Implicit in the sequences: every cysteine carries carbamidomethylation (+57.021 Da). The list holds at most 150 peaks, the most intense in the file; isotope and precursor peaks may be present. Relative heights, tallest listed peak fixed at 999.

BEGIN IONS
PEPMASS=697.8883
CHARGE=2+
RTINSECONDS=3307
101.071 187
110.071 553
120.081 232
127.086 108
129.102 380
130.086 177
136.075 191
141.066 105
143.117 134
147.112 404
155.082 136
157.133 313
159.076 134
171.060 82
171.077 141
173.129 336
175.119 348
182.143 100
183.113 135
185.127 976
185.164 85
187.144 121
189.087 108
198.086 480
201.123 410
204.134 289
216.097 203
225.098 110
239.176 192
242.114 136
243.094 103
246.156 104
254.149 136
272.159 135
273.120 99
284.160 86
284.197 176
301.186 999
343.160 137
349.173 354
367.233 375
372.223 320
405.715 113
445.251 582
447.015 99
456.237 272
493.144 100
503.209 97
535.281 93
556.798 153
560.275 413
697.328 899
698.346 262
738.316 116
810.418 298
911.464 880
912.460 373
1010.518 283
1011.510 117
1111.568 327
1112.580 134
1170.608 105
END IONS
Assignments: 185.127 = b2; 911.464 = y8; 445.251 = y4; 110.071 = H immonium; 560.275 = y5; 201.123 = internal VT; 367.233 = b4-18; 912.460 = y8+i; 349.173 = y6(2+); 175.119 = y1; 173.129 = internal VT-28; 1111.568 = y10; 157.133 = a2; 810.418 = y7; 1010.518 = y9; 456.237 = y8(2+); 101.071 = Q immonium; 284.197 = b3; 254.149 = internal AVT-18; 183.113 = internal VT-18; 272.159 = internal AVT; 1112.580 = y10+i; 405.715 = y7(2+); 246.156 = y2
Best hit: IAVTVTIHDAQAR
Probability correct: 75%
Other candidates: VAITVTIHDAQAR, probability 20%
More than one sequence is compatible with the scan.

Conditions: Cleaved with trypsin. Instrument: Q Exactive; fragmentation: HCD.